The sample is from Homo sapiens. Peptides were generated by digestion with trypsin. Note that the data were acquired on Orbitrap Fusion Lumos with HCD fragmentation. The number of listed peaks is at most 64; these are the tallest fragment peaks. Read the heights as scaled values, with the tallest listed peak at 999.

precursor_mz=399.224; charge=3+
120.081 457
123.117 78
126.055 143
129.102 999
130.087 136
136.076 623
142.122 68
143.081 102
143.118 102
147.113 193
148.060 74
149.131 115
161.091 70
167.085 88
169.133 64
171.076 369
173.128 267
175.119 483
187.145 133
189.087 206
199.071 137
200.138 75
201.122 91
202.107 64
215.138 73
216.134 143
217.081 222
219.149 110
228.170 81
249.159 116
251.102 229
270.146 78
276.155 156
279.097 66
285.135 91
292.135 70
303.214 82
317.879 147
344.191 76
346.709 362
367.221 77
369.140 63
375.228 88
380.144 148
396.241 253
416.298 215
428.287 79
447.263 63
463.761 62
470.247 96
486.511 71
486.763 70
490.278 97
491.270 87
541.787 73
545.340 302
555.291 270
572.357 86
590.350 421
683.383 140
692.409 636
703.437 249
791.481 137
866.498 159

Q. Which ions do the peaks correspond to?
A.
148.06,y1 +E
276.16,y2 +K
375.23,y3 +V
590.35,y5 +SK
703.44,y6 +I
866.50,y7 +Y
491.27,y8^2 +D
541.79,y9^2 +T
215.14,b2 +LT
187.15,a2
136.08,immonium Y

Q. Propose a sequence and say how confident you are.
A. LTDYISKVKE
Confidence in the match: 99%
Could also be: none found
Probably mixed in: ESSTVFELKR (3+), giving y1 175.12, b2 217.08, y2 303.21, y3 416.30, y4 545.34, y5 692.41, y6 791.48